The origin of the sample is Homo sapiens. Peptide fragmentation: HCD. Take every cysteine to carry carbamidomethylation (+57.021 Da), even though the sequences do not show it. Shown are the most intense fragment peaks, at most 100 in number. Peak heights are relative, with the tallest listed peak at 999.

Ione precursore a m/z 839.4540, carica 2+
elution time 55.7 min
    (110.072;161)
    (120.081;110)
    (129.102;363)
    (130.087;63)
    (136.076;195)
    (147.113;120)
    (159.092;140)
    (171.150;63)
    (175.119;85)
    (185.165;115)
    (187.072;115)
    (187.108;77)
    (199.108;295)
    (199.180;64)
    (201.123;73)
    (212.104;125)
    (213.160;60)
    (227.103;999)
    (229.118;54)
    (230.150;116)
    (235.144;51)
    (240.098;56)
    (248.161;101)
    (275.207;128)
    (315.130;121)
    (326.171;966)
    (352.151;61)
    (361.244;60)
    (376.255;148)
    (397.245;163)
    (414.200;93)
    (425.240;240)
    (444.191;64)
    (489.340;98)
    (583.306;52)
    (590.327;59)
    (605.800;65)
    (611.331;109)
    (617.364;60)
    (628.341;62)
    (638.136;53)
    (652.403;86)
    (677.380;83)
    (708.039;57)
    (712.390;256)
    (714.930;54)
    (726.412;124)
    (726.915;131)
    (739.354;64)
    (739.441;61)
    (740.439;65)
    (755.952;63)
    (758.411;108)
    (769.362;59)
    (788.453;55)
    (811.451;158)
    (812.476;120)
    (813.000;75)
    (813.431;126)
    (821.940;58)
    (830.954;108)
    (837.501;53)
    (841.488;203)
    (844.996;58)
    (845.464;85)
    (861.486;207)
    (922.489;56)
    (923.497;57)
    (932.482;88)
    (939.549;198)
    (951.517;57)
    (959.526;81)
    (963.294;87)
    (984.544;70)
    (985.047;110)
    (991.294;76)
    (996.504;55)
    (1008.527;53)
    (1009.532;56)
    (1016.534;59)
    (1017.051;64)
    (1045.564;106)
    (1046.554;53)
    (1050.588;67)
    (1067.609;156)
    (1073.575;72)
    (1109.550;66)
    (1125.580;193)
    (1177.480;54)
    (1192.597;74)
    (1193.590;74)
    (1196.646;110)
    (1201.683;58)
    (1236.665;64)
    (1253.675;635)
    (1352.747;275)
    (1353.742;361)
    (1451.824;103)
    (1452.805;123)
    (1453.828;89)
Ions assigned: 227.103 (b(2)); 326.171 (b(3)); 1253.675 (y(11)); 129.102 (y(1)-18); 1353.742 (y(12) 13C); 199.108 (a(2)); 1352.747 (y(12)); 425.240 (b(4)); 939.549 (y(8)); 136.076 (immonium Y); 397.245 (a(4)); 1067.609 (y(9)); 376.255 (y(3)); 726.915 (y(13)^2 13C); 275.207 (y(2)); 726.412 (y(13)^2); 315.130 (GEQ internal); 147.113 (y(1)); 230.150 (TK internal); 187.072 (GE internal); 1196.646 (y(10)); 830.954 (precursor-17^2); 1451.824 (y(13)); 489.340 (y(4)); 414.200 (VGEQ internal); 652.403 (y(5)); 201.123 (VT internal); 1050.588 (y(9)-17); 1236.665 (y(11)-17); 739.354 (b(7)); 130.087 (y(1)-17); 352.151 (TSY internal); 739.441 (y(6)); 590.327 (y(10)-17^2); 229.118 (EV internal)
Putative peptide: PEVVGEQVTSYLTKK, probability 0.99
Modified residues: none
Elemental formula: C75H124N18O25
Theoretical neutral mass: 1676.8985 Da
Bonds covered: 12 of 14